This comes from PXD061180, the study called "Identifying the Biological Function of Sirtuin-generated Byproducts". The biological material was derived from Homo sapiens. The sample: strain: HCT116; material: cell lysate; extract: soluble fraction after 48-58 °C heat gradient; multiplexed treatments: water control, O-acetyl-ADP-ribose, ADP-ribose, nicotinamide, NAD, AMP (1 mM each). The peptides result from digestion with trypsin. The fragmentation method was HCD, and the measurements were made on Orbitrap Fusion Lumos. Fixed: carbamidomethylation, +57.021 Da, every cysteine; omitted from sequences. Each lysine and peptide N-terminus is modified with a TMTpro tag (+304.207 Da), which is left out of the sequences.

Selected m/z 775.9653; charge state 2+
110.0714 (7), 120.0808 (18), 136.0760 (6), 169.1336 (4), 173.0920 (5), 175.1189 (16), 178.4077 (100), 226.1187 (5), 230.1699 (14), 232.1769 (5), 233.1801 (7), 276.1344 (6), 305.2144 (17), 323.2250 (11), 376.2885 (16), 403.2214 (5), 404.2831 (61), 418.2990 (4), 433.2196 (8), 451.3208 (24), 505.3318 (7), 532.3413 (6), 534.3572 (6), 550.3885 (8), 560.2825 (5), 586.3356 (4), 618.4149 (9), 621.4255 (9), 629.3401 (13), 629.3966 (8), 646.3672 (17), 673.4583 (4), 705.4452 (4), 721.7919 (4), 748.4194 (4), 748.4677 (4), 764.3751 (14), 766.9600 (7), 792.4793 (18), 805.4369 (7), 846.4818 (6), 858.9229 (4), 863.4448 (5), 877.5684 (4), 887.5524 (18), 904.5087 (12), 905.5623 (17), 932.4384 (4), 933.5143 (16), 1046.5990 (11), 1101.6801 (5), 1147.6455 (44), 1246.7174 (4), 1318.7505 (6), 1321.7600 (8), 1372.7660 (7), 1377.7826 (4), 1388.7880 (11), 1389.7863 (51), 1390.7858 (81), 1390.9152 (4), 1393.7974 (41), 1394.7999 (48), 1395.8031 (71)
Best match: VTLSSIPVFQR [very strong]
Modified residues: only the fixed ones
Elemental formula: C65[13C]7H120N16[15N]2O19
Monoisotopic mass: 1549.9153 Da
Explained intensity: 34%
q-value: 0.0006
Taxon: Homo sapiens
Precursor neutral mass: 1549.916 Da
Ion assignments: y1 = 175.1189, y5 = 646.3672, y7 = 846.4818, y8 = 933.5143, y9 = 1046.5990, y10 = 1147.6455, b1 = 404.2831, b2 = 505.3318, b3 = 618.4149, b4 = 705.4452, b5 = 792.4793, b6 = 905.5623, b8 = 1101.6801, y3-17 = 433.2196, y5-17 = 629.3401, b6-18 = 887.5524, a1 = 376.2885, a6 = 877.5684, prec-18^2 = 766.9600, imm(F) = 120.0808, cleaved tag = 305.2144